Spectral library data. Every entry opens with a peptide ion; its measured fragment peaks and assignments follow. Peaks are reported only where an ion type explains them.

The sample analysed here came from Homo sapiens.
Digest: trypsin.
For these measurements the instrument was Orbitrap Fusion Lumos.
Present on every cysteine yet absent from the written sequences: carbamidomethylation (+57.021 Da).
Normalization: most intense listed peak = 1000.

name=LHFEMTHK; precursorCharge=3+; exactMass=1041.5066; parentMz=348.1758
m/z: 102.0545 RelativeIntensity: 37 ann: imm E
m/z: 104.0529 RelativeIntensity: 68 ann: imm M
m/z: 110.0715 RelativeIntensity: 1000 ann: imm H
m/z: 120.0809 RelativeIntensity: 298 ann: imm F
m/z: 129.1025 RelativeIntensity: 245 ann: y1-H2O
m/z: 130.0864 RelativeIntensity: 129 ann: y1-NH3
m/z: 147.1130 RelativeIntensity: 155 ann: y1
m/z: 221.1035 RelativeIntensity: 38 ann: internal-TH-H2O
m/z: 223.1555 RelativeIntensity: 161 ann: a2
m/z: 239.1144 RelativeIntensity: 112 ann: internal-TH
m/z: 249.1240 RelativeIntensity: 36 ann: internal-FE-CO
m/z: 251.1502 RelativeIntensity: 375 ann: b2
m/z: 266.1613 RelativeIntensity: 66 ann: y2-H2O
m/z: 277.1169 RelativeIntensity: 25 ann: internal-FE
m/z: 284.1719 RelativeIntensity: 117 ann: y2
m/z: 285.1341 RelativeIntensity: 92 ann: internal-HF
m/z: 385.2191 RelativeIntensity: 60 ann: y3
m/z: 396.1668 RelativeIntensity: 55 ann: internal-HFE-H2O
m/z: 398.2180 RelativeIntensity: 87 ann: b3
m/z: 414.1779 RelativeIntensity: 44 ann: internal-HFE
m/z: 516.2620 RelativeIntensity: 27 ann: y4
Match probability: 0.99

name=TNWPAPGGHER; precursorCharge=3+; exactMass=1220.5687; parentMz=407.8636
m/z: 102.0555 RelativeIntensity: 52 ann: imm E
m/z: 110.0715 RelativeIntensity: 197 ann: imm H
m/z: 112.0865 RelativeIntensity: 50 ann: imm R-NH3
m/z: 141.1025 RelativeIntensity: 355 ann: internal-PA-CO
m/z: 155.0814 RelativeIntensity: 54 ann: internal-PG
m/z: 159.0919 RelativeIntensity: 608 ann: imm W
m/z: 169.0973 RelativeIntensity: 212 ann: internal-PA
m/z: 175.1192 RelativeIntensity: 302 ann: y1
m/z: 188.1026 RelativeIntensity: 50 ann: a2
m/z: 198.0881 RelativeIntensity: 64 ann: b2-H2O
m/z: 199.0712 RelativeIntensity: 96 ann: b2-NH3
m/z: 216.0981 RelativeIntensity: 353 ann: b2
m/z: 278.1354 RelativeIntensity: 52 ann: y5(2+)
m/z: 304.1613 RelativeIntensity: 56 ann: y2
m/z: 326.6618 RelativeIntensity: 1000 ann: y6(2+)
m/z: 355.1742 RelativeIntensity: 76 ann: internal-WPA
m/z: 362.1818 RelativeIntensity: 80 ann: y7(2+)
m/z: 410.7055 RelativeIntensity: 64 ann: y8(2+)
m/z: 478.2069 RelativeIntensity: 46 ann: internal-PGGHE
m/z: 495.2313 RelativeIntensity: 104 ann: y9-NH3(2+)
m/z: 498.2447 RelativeIntensity: 80 ann: y4
m/z: 555.2634 RelativeIntensity: 377 ann: y5
m/z: 635.2884 RelativeIntensity: 52 ann: y6-NH3
m/z: 652.3163 RelativeIntensity: 935 ann: y6
m/z: 723.3524 RelativeIntensity: 184 ann: y7
m/z: 820.4072 RelativeIntensity: 193 ann: y8
Match probability: 0.99

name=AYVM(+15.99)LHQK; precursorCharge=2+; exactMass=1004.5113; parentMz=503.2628
m/z: 101.0716 RelativeIntensity: 80 ann: imm Q
m/z: 110.0721 RelativeIntensity: 88 ann: imm H
m/z: 129.1030 RelativeIntensity: 155 ann: y1-H2O
m/z: 130.0871 RelativeIntensity: 78 ann: y1-NH3
m/z: 136.0765 RelativeIntensity: 549 ann: imm Y
m/z: 147.1135 RelativeIntensity: 128 ann: y1
m/z: 207.1138 RelativeIntensity: 1000 ann: a2
m/z: 235.1086 RelativeIntensity: 518 ann: b2
m/z: 235.1456 RelativeIntensity: 98 ann: internal-YV-CO
m/z: 247.1122 RelativeIntensity: 32 ann: internal-VM(+15.99)
m/z: 251.1520 RelativeIntensity: 38 ann: internal-LH
m/z: 257.1623 RelativeIntensity: 158 ann: y2-H2O
m/z: 258.1457 RelativeIntensity: 250 ann: y2-NH3
m/z: 263.1406 RelativeIntensity: 41 ann: internal-YV
m/z: 266.1254 RelativeIntensity: 48 ann: internal-HQ
m/z: 275.1725 RelativeIntensity: 291 ann: y2
m/z: 334.1786 RelativeIntensity: 95 ann: b3
m/z: 336.6811 RelativeIntensity: 34 ann: y5(2+)
m/z: 354.2137 RelativeIntensity: 88 ann: y6-CH4SO(2+)
m/z: 357.1757 RelativeIntensity: 53 ann: b6-H2O(2+)
m/z: 386.2141 RelativeIntensity: 249 ann: y6(2+)
m/z: 398.1864 RelativeIntensity: 32 ann: internal-M(+15.99)LH
m/z: 412.2315 RelativeIntensity: 202 ann: y3
m/z: 435.7478 RelativeIntensity: 45 ann: y7-CH4SO(2+)
m/z: 467.7462 RelativeIntensity: 145 ann: y7(2+)
m/z: 481.2146 RelativeIntensity: 44 ann: b4
m/z: 494.7523 RelativeIntensity: 33 ann: parent-NH3(2+)
m/z: 497.2526 RelativeIntensity: 30 ann: internal-VM(+15.99)LH
m/z: 525.3147 RelativeIntensity: 175 ann: y4
m/z: 608.3544 RelativeIntensity: 196 ann: y5-CH4SO
m/z: 672.3528 RelativeIntensity: 393 ann: y5
m/z: 707.4246 RelativeIntensity: 297 ann: y6-CH4SO
m/z: 731.3571 RelativeIntensity: 35 ann: b6
m/z: 754.3958 RelativeIntensity: 39 ann: y6-NH3
m/z: 771.4205 RelativeIntensity: 534 ann: y6
m/z: 934.4800 RelativeIntensity: 31 ann: y7
Match probability: 0.99

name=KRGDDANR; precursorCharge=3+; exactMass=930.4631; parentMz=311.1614
m/z: 112.0866 RelativeIntensity: 140 ann: imm R-NH3
m/z: 157.1089 RelativeIntensity: 143 ann: y1-H2O
m/z: 158.0923 RelativeIntensity: 105 ann: y1-NH3
m/z: 175.1190 RelativeIntensity: 1000 ann: y1
m/z: 220.6162 RelativeIntensity: 159 ann: b4-NH3(2+)
m/z: 268.1743 RelativeIntensity: 67 ann: b2-NH3
m/z: 289.1611 RelativeIntensity: 191 ann: y2
m/z: 360.2001 RelativeIntensity: 167 ann: y3
m/z: 402.1923 RelativeIntensity: 93 ann: y7(2+)
m/z: 440.2293 RelativeIntensity: 167 ann: b4-NH3
m/z: 475.2267 RelativeIntensity: 81 ann: y4
m/z: 555.2575 RelativeIntensity: 72 ann: b5-NH3
Match probability: 0.99